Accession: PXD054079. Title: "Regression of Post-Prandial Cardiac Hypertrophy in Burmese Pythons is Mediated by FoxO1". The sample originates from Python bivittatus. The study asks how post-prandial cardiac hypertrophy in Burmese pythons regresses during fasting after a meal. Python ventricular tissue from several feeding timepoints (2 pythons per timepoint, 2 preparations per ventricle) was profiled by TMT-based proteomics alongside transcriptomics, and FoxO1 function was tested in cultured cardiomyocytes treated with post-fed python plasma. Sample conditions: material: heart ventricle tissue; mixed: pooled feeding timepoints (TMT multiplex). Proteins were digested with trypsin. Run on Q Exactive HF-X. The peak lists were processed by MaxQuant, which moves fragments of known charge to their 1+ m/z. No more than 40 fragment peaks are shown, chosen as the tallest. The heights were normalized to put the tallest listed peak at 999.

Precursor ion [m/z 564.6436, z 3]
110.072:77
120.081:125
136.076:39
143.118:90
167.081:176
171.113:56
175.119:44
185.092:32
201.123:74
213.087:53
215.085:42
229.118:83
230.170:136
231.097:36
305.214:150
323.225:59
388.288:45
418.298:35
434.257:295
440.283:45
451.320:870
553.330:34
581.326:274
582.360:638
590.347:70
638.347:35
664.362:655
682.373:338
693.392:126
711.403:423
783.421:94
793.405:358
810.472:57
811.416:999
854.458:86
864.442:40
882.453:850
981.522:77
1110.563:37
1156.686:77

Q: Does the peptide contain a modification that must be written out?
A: Modified: yes (a TMTpro tag on the N-terminus and a TMTpro tag on K9).

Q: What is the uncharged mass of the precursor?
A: First m/z − 1.00728, then × 3: 1690.909 Da.

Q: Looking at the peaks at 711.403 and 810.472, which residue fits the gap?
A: With a residue mass of 99.068, valine (V) matches the gap of 99.069.

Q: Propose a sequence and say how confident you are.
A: {"(tmtpro)-EFTEAVEMK(tmtpro)": "99%"}

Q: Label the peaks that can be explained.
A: imm. F (120.081), internal-AV-CO (143.118), internal-AV (171.113), internal-VE-CO (201.123), internal-TE-H2O (213.087), internal-VE (229.118), internal-TE (231.097), tag ion (305.214), b1 (434.257), y1 (451.320), a2 (553.330), b2 (581.326), y2 (582.360), b3-H2O (664.362), b3 (682.373), y3-H2O (693.392), y3 (711.403), a4 (783.421), b4-H2O (793.405), y4 (810.472), b4 (811.416), a5 (854.458), b5-H2O (864.442), b5 (882.453), b6 (981.522), b7 (1110.563)

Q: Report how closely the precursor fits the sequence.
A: The deviation from the calculated m/z of 564.6438 is -0.4 ppm.

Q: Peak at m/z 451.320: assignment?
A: m/z 451.320, ion y1, the last residue (K), charge 1+.

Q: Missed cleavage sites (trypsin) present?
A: Count: 0.

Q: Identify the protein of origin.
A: Prohibitin (PHB, A0A9F2Q4K0), residues 178 to 186.